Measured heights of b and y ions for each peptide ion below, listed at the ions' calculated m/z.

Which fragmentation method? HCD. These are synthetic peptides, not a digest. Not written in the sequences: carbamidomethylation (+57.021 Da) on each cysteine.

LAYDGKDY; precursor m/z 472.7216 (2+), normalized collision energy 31
m/z=182.081 | relInt=12 | annotation=y1
m/z=185.128 | relInt=99 | annotation=b2
m/z=297.108 | relInt=15 | annotation=y2
m/z=416.180 | relInt=42 | annotation=y7(2+)
m/z=425.203 | relInt=37 | annotation=y3
m/z=482.225 | relInt=98 | annotation=y4
m/z=597.251 | relInt=100 | annotation=y5
m/z=760.315 | relInt=99 | annotation=y6
m/z=831.352 | relInt=83 | annotation=y7

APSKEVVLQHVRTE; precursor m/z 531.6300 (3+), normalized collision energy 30
m/z=169.097 | relInt=23 | annotation=b2
m/z=256.129 | relInt=11 | annotation=b3
m/z=321.172 | relInt=40 | annotation=y5(2+)
m/z=356.205 | relInt=11 | annotation=b7(2+)
m/z=385.201 | relInt=11 | annotation=y6(2+)
m/z=405.209 | relInt=26 | annotation=y3
m/z=412.747 | relInt=9 | annotation=b8(2+)
m/z=441.743 | relInt=23 | annotation=y7(2+)
m/z=491.277 | relInt=6 | annotation=y8(2+)
m/z=504.278 | relInt=47 | annotation=y4
m/z=540.812 | relInt=11 | annotation=y9(2+)
m/z=605.333 | relInt=32 | annotation=y10(2+)
m/z=612.335 | relInt=15 | annotation=b6
m/z=641.337 | relInt=87 | annotation=y5
m/z=669.380 | relInt=36 | annotation=y11(2+)
m/z=711.404 | relInt=34 | annotation=b7
m/z=712.896 | relInt=100 | annotation=y12(2+)
m/z=761.423 | relInt=32 | annotation=y13(2+)
m/z=769.395 | relInt=34 | annotation=y6
m/z=824.488 | relInt=9 | annotation=b8
m/z=882.479 | relInt=30 | annotation=y7
m/z=952.546 | relInt=17 | annotation=b9
m/z=981.548 | relInt=9 | annotation=y8
m/z=1080.616 | relInt=6 | annotation=y9

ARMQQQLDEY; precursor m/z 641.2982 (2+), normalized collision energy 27
m/z=182.081 | relInt=47 | annotation=y1
m/z=228.146 | relInt=9 | annotation=b2
m/z=308.155 | relInt=12 | annotation=b5(2+)
m/z=311.124 | relInt=9 | annotation=y2
m/z=359.186 | relInt=5 | annotation=b3
m/z=372.185 | relInt=25 | annotation=b6(2+)
m/z=426.151 | relInt=8 | annotation=y3
m/z=428.727 | relInt=11 | annotation=b7(2+)
m/z=486.240 | relInt=19 | annotation=b8(2+)
m/z=487.245 | relInt=32 | annotation=b4
m/z=539.235 | relInt=4 | annotation=y4
m/z=550.761 | relInt=7 | annotation=b9(2+)
m/z=615.303 | relInt=44 | annotation=b5
m/z=667.293 | relInt=3 | annotation=y5
m/z=743.362 | relInt=70 | annotation=b6
m/z=795.352 | relInt=2 | annotation=y6
m/z=856.446 | relInt=73 | annotation=b7
m/z=971.473 | relInt=100 | annotation=b8
m/z=1100.515 | relInt=56 | annotation=b9

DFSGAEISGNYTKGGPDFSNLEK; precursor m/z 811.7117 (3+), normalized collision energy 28
m/z=147.113 | relInt=12 | annotation=y1
m/z=263.103 | relInt=32 | annotation=b2
m/z=276.155 | relInt=5 | annotation=y2
m/z=350.135 | relInt=7 | annotation=b3
m/z=389.239 | relInt=4 | annotation=y3
m/z=407.156 | relInt=4 | annotation=b4
m/z=478.193 | relInt=15 | annotation=b5
m/z=503.282 | relInt=5 | annotation=y4
m/z=590.314 | relInt=6 | annotation=y5
m/z=596.304 | relInt=6 | annotation=y11(2+)
m/z=607.236 | relInt=13 | annotation=b6
m/z=728.359 | relInt=8 | annotation=y13(2+)
m/z=737.383 | relInt=11 | annotation=y6
m/z=785.381 | relInt=7 | annotation=y14(2+)
m/z=813.892 | relInt=30 | annotation=y15(2+)
m/z=857.408 | relInt=100 | annotation=y16(2+)
m/z=913.950 | relInt=56 | annotation=y17(2+)
m/z=949.463 | relInt=8 | annotation=y8
m/z=978.471 | relInt=54 | annotation=y18(2+)
m/z=1006.484 | relInt=9 | annotation=y9
m/z=1013.989 | relInt=17 | annotation=y19(2+)
m/z=1042.500 | relInt=52 | annotation=y20(2+)
m/z=1063.505 | relInt=22 | annotation=y10
m/z=1086.016 | relInt=72 | annotation=y21(2+)

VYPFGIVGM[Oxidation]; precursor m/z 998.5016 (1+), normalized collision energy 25
m/z=166.053 | relInt=1 | annotation=y1
m/z=223.075 | relInt=4 | annotation=y2
m/z=263.139 | relInt=2 | annotation=b2
m/z=322.143 | relInt=8 | annotation=y3
m/z=360.192 | relInt=2 | annotation=b3
m/z=435.227 | relInt=3 | annotation=y4
m/z=492.249 | relInt=8 | annotation=y5
m/z=564.282 | relInt=7 | annotation=b5
m/z=639.317 | relInt=1 | annotation=y6
m/z=677.366 | relInt=40 | annotation=b6
m/z=736.370 | relInt=100 | annotation=y7
m/z=776.434 | relInt=34 | annotation=b7
m/z=833.456 | relInt=8 | annotation=b8
m/z=899.433 | relInt=4 | annotation=y8

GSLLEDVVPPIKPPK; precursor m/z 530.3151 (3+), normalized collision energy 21
m/z=145.061 | relInt=7 | annotation=b2
m/z=258.145 | relInt=20 | annotation=b3
m/z=341.218 | relInt=2 | annotation=y3
m/z=371.229 | relInt=14 | annotation=b4
m/z=388.755 | relInt=49 | annotation=y7(2+)
m/z=438.289 | relInt=7 | annotation=y8(2+)
m/z=487.823 | relInt=4 | annotation=y9(2+)
m/z=500.271 | relInt=5 | annotation=b5
m/z=545.337 | relInt=33 | annotation=y10(2+)
m/z=609.858 | relInt=100 | annotation=y11(2+)
m/z=615.298 | relInt=1 | annotation=b6
m/z=666.400 | relInt=90 | annotation=y12(2+)
m/z=679.450 | relInt=6 | annotation=y6
m/z=714.367 | relInt=7 | annotation=b7
m/z=722.942 | relInt=33 | annotation=y13(2+)
m/z=776.503 | relInt=28 | annotation=y7
m/z=813.435 | relInt=6 | annotation=b8
m/z=875.571 | relInt=2 | annotation=y8

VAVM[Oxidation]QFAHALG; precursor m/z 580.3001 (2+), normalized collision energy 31
m/z=171.113 | relInt=100 | annotation=b2
m/z=189.123 | relInt=23 | annotation=y2
m/z=270.181 | relInt=27 | annotation=b3
m/z=397.219 | relInt=26 | annotation=y4
m/z=445.713 | relInt=35 | annotation=y8(2+)
m/z=450.723 | relInt=52 | annotation=b8(2+)
m/z=468.257 | relInt=15 | annotation=y5
m/z=486.242 | relInt=62 | annotation=b9(2+)
m/z=495.247 | relInt=38 | annotation=y9(2+)
m/z=615.325 | relInt=25 | annotation=y6
m/z=743.383 | relInt=29 | annotation=y7
m/z=890.419 | relInt=77 | annotation=y8
m/z=989.487 | relInt=39 | annotation=y9
m/z=1060.524 | relInt=11 | annotation=y10

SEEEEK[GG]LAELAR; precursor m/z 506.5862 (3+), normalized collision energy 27
m/z=175.119 | relInt=8 | annotation=y1
m/z=217.082 | relInt=43 | annotation=b2
m/z=246.156 | relInt=14 | annotation=y2
m/z=280.164 | relInt=4 | annotation=y5(2+)
m/z=336.706 | relInt=3 | annotation=y6(2+)
m/z=346.124 | relInt=9 | annotation=b3
m/z=359.240 | relInt=31 | annotation=y3
m/z=423.677 | relInt=4 | annotation=b6(2+)
m/z=457.775 | relInt=11 | annotation=y7(2+)
m/z=475.167 | relInt=7 | annotation=b4
m/z=480.219 | relInt=2 | annotation=b7(2+)
m/z=488.283 | relInt=69 | annotation=y4
m/z=515.738 | relInt=1 | annotation=b8(2+)
m/z=522.296 | relInt=6 | annotation=y8(2+)
m/z=559.320 | relInt=100 | annotation=y5
m/z=586.817 | relInt=4 | annotation=y9(2+)
m/z=604.210 | relInt=9 | annotation=b5
m/z=651.338 | relInt=19 | annotation=y10(2+)
m/z=672.404 | relInt=34 | annotation=y6
m/z=715.860 | relInt=3 | annotation=y11(2+)
m/z=846.348 | relInt=12 | annotation=b6
m/z=914.542 | relInt=3 | annotation=y7
m/z=959.432 | relInt=4 | annotation=b7
m/z=1030.469 | relInt=1 | annotation=b8
m/z=1043.584 | relInt=2 | annotation=y8
m/z=1159.511 | relInt=1 | annotation=b9